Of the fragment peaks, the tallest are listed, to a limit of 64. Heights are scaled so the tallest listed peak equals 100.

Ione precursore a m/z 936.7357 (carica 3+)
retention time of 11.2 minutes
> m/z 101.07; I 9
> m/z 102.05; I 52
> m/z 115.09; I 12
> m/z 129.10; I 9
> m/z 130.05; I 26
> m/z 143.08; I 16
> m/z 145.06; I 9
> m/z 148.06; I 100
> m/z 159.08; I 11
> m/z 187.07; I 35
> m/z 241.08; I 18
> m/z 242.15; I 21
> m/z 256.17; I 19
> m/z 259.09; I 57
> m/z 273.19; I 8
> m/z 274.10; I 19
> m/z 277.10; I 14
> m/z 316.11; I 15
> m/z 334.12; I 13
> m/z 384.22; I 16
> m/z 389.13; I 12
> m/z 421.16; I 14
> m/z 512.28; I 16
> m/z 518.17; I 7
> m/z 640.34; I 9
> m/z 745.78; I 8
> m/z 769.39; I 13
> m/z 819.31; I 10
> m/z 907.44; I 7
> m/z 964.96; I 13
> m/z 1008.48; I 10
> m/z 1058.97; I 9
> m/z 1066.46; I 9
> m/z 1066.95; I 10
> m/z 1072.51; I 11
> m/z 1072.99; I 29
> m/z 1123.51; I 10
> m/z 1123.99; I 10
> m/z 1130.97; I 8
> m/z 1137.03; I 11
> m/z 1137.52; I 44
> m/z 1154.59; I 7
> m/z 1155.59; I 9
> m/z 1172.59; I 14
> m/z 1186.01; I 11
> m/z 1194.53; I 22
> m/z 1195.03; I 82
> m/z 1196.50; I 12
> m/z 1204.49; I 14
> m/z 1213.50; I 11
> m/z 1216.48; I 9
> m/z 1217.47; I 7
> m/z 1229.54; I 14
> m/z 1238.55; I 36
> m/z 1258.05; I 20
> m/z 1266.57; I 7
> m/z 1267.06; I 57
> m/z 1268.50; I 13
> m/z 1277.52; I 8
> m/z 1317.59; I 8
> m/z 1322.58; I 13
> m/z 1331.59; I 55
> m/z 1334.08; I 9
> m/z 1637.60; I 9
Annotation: 148.06 -> y1 +E, 277.10 -> y2 +E, 334.12 -> y3 +G, 421.16 -> y4 +S, 143.08 -> b2 +AA, 256.17 -> b3 +L, 384.22 -> b4 +Q, 512.28 -> b5 +Q, 640.34 -> b6 +Q, 769.39 -> b7 +E, 1172.59 -> b11, 1194.53 -> b21^2+, 130.05 -> y1-H2O, 259.09 -> y2-H2O, 316.11 -> y3-H2O, 518.17 -> y5-H2O, 1204.49 -> y21-NH3^2+, 1154.59 -> b11-H2O, 1186.01 -> b21-NH3^2+, 1258.05 -> b23-NH3^2+, 115.09 -> a2, 145.06 -> internal SG, 159.08 -> internal GE-CO, 187.07 -> internal GE, 242.15 -> internal LQ, 274.10 -> internal SGE, 389.13 -> internal EDSG, 101.07 -> Q immonium, 102.05 -> E immonium, 1155.59 -> b11-H2O iso1
Match: AALQQQEKTSSPEEERDSEEDSGEE 0.99
PTMs: none
Elemental formula: C110H174N32O54
Theoretical neutral mass: 2807.1853 Da
Backbone bonds with an ion: 11 of 24
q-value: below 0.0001
Protein: Uncharacterized protein (Amuc_1129, B2UR70)
Residues: 249-273
Protein's organism: Akkermansia muciniphila
Neutral mass: 2807.185 Da

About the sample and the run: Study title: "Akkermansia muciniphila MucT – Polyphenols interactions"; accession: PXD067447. Organism: Akkermansia muciniphila ATCC BAA-835. Digestion enzyme: trypsin. Instrument: Orbitrap Exploris 480, HCD.